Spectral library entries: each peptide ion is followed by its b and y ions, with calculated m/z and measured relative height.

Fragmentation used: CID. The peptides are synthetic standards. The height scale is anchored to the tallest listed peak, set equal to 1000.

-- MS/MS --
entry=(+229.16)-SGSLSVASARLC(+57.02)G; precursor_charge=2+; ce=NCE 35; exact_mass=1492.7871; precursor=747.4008
# mass	Int.	label
236.070	60	y2
317.202	190	b1
349.154	60	y3
367.684	10	y7++
374.224	120	b2
417.219	10	y8++
461.256	480	b3
505.255	110	y4
517.277	30	y10++
560.793	40	y11++
573.327	1000	b10++
574.340	530	b4
576.292	150	y5
589.303	40	y12++
629.869	180	b11++
661.372	850	b5
663.324	360	y6
709.885	520	b12++
734.361	540	y7
760.440	520	b6
831.477	750	b7
833.430	360	y8
918.509	340	b8
920.462	810	y9
989.547	170	b9
1033.546	340	y10
1120.578	180	y11
1145.648	20	b10
1177.599	460	y12
1258.732	20	b11

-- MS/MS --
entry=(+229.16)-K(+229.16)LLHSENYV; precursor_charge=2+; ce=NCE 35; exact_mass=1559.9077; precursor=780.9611
# mass	Int.	label
475.831	220	b4++
519.347	90	b5++
583.869	240	b6++
587.428	90	b1
611.267	20	y5
640.890	550	b7++
700.512	170	b2
722.422	1000	b8++
748.326	130	y6
813.596	160	b3
861.410	30	y7
950.655	90	b4
974.494	30	y8
1037.687	10	b5
1166.730	10	b6

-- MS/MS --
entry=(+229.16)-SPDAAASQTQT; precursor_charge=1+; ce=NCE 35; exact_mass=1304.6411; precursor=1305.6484
# mass	Int.	label
414.255	30	b2
529.282	510	b3
600.319	190	b4
671.356	430	b5
742.393	730	b6
829.425	280	b7
892.401	30	y9
957.484	700	b8
989.453	430	y10
1058.532	340	b9
1186.590	1000	b10

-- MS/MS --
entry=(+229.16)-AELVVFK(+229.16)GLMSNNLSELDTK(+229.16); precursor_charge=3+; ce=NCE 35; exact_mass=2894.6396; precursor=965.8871
# mass	Int.	label
301.207	68	b1
353.221	11	y4++
376.276	375	y1
417.742	57	y5++
430.250	273	b2
461.258	11	y6++
477.323	625	y2
517.800	57	y7++
543.334	261	b3
574.822	23	y8++
592.350	193	y3
623.402	227	b7++
631.843	57	y9++
642.402	375	b4
651.913	193	b8++
675.359	136	y10++
705.434	295	y4
708.455	352	b9++
740.879	45	y11++
741.471	307	b5
773.975	523	b10++
797.421	68	y12++
817.491	443	b11++
825.932	80	y13++
834.477	159	y5
874.513	193	b12++
888.539	227	b6
921.509	1000	y6
931.534	523	b13++
988.076	159	b14++
1004.561	136	y14++
1031.592	136	b15++
1034.593	159	y7
1078.095	182	y15++
1096.114	307	b16++
1127.630	261	y16++
1148.636	227	y8
1152.656	216	b17++
1177.164	261	y17++
1210.169	420	b18++
1233.706	318	y18++
1245.797	91	b7
1260.693	125	b19++
1262.679	136	y9
1298.227	193	y19++
1302.819	102	b8
1349.711	170	y10
1415.903	80	b9
1480.751	148	y11
1546.943	45	b10
1633.975	34	b11
1650.857	102	y13

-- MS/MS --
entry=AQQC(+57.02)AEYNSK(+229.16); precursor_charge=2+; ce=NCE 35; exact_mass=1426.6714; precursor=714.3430
# mass	Int.	label
200.103	29	b2
328.162	59	b3
376.276	397	y1
435.232	29	y5++
463.308	721	y2
470.750	132	y6++
488.192	147	b4
550.766	74	y7++
559.229	206	b5
577.351	676	y3
614.795	735	y8++
678.824	941	y9++
688.272	868	b6
740.414	1000	y4
851.335	353	b7
869.457	618	y5
940.494	500	y6
965.378	191	b8
1052.410	221	b9
1100.524	441	y7
1228.583	162	y8

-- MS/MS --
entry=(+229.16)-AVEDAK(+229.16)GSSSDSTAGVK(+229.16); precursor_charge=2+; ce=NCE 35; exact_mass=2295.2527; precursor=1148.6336
# mass	Int.	label
376.276	260	y1
400.276	52	b2
475.344	52	y2
529.318	78	b3
532.366	169	y3
603.403	117	y4
608.851	13	b8++
644.345	480	b4
695.883	26	b10++
704.450	65	y5
715.382	65	b5
753.396	169	b11++
791.482	896	y6
796.912	39	b12++
826.965	1000	y13++
847.436	78	b13++
882.954	78	b14++
884.478	221	y14++
906.509	91	y7
911.465	143	b15++
948.999	65	y15++
960.999	91	b16++
993.541	195	y8
998.534	169	y16++
1072.640	247	b6
1080.573	78	y9
1129.662	78	b7
1167.605	52	y10
1216.694	104	b8
1224.627	286	y11
1303.726	26	b9
1390.758	39	b10
1505.785	961	b11
1581.885	104	y12
1592.817	13	b12
1652.922	390	y13
1693.865	26	b13
1764.902	78	b14
1767.949	91	y14
1821.923	52	b15
1896.991	26	y15
1920.991	78	b16

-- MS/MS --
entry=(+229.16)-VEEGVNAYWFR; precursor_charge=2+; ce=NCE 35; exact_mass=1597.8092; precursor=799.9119
# mass	Int.	label
322.187	80	y2
329.239	370	b1
428.709	10	y6++
458.281	600	b2
508.267	150	y3
587.324	600	b3
635.796	10	y10++
644.345	330	b4
671.330	160	y4
742.367	250	y5
743.414	430	b5
856.410	320	y6
857.457	480	b6
928.494	680	b7
955.478	110	y7
1012.500	920	y8
1091.557	1000	b8
1141.542	690	y9
1270.585	960	y10
1277.636	300	b9
1424.705	330	b10

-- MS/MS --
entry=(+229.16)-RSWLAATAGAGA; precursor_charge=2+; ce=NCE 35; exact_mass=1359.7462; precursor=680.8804
# mass	Int.	label
275.135	20	y4
346.172	20	y5
386.271	40	b1
447.220	20	y6
457.774	50	b6++
473.303	20	b2
508.298	190	b7++
518.257	20	y7
543.817	230	b8++
572.327	1000	b9++
589.294	20	y8
607.846	920	b10++
636.357	570	b11++
659.383	150	b3
772.467	80	b4
843.504	100	b5
888.457	20	y10
914.541	110	b6
1015.589	60	b7
1086.626	80	b8
1143.647	50	b9
1214.684	20	b10

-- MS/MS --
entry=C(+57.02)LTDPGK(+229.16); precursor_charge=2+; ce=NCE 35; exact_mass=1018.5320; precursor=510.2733
# mass	Int.	label
274.122	200	b2
375.170	160	b3
376.276	120	y1
430.258	20	y6++
433.297	60	y2
490.197	740	b4
530.350	1000	y3
587.249	30	b5
644.271	30	b6
645.377	250	y4
746.425	370	y5

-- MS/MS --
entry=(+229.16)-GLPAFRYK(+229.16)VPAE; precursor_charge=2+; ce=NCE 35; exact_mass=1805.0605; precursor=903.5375
# mass	Int.	label
287.192	169	b1
316.150	56	y3
400.276	324	b2
415.219	14	y4
436.271	14	b6++
517.803	14	b7++
546.324	28	y7++
568.366	56	b4
619.858	56	y8++
655.377	28	y9++
696.432	1000	b8++
703.903	239	y10++
715.434	70	b5
745.966	958	b9++
760.445	85	y11++
772.477	141	y5
794.492	197	b10++
830.011	423	b11++
871.535	253	b6
935.540	99	y6
1034.599	70	b7
1091.641	85	y7
1238.709	56	y8
1309.747	28	y9
1391.856	56	b8
1406.799	591	y10
1490.925	169	b9
1519.883	42	y11

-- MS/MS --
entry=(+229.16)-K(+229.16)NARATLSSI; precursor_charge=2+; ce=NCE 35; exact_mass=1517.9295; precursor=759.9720
# mass	Int.	label
500.327	69	b5++
520.298	103	y5
550.851	138	b6++
587.428	138	b1
607.393	345	b7++
650.909	345	b8++
694.425	1000	b9++
701.471	138	b2
747.436	69	y7
772.508	34	b3
818.473	103	y8
932.516	172	y9
1213.778	34	b7

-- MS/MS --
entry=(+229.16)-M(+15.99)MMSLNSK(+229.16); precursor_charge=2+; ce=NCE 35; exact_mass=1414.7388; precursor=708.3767
# mass	Int.	label
463.308	1000	y2
639.287	1000	b3
777.467	1000	y5
1039.548	1000	y7